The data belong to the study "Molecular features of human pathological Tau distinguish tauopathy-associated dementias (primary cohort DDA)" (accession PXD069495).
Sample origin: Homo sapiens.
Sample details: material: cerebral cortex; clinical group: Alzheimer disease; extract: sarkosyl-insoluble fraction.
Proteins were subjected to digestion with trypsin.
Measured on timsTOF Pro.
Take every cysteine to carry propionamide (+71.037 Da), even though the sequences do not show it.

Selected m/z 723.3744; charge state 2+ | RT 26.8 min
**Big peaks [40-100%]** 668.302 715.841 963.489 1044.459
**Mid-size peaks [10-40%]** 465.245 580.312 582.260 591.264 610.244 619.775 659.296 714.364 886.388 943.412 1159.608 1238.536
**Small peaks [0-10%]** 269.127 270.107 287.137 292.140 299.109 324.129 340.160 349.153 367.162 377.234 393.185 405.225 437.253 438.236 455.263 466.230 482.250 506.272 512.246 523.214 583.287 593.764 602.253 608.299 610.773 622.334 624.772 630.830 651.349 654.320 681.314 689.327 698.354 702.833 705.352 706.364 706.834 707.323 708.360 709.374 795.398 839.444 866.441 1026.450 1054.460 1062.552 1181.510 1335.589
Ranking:
  QGTPVPASGQAAAYK [99%]
PTMs: none | Elemental formula: C63H100N18O21 | Bond coverage: 8 of 14 | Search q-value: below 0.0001 | Source protein: Voltage-dependent R-type calcium channel subunit alpha-1E (CACNA1E, Q15878) | Observed mass: 1444.734 Da | Residues the ladder does not order: Q1-G2, Q10-K15
Interpreted peaks: [(269.127, "b3-18"), (270.107, "b3-17"), (287.137, "b3"), (367.162, "b4-17"), (465.245, "b5-18"), (466.230, "b5-17"), (482.250, "y10^2"), (512.246, "internal PASGQA"), (580.312, "b6"), (630.830, "y13^2"), (651.349, "b7"), (708.360, "y7"), (714.364, "p-18^2"), (795.398, "b9"), (866.441, "y9"), (963.489, "y10"), (1062.552, "y11"), (1159.608, "y12")]